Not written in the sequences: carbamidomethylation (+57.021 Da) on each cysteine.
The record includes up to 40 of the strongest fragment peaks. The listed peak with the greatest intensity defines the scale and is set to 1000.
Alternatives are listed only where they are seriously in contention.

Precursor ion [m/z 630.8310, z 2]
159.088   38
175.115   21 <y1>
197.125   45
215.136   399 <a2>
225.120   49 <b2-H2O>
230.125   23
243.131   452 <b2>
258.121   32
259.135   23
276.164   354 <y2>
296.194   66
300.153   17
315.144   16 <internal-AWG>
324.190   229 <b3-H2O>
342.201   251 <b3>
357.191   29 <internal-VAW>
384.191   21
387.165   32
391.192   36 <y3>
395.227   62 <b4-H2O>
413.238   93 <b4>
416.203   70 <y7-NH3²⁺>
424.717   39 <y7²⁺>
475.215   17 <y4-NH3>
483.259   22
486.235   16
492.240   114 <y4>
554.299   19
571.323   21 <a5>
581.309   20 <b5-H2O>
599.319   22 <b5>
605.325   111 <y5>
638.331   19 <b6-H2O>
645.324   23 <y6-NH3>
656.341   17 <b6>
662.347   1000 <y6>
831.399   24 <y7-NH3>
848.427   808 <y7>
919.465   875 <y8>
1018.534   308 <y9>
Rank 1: ELVAWGLTDTR - 99%
Elemental formula: C56H89N15O18
Monoisotopic mass: 1259.6510 Da
Share of listed intensity explained: 94%
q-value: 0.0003
Neutral mass: 1259.647 Da

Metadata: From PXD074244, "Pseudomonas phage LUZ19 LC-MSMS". organism=Pseudomonas phage LUZ19. The enzyme used for digestion was trypsin. The spectra were recorded on impact II.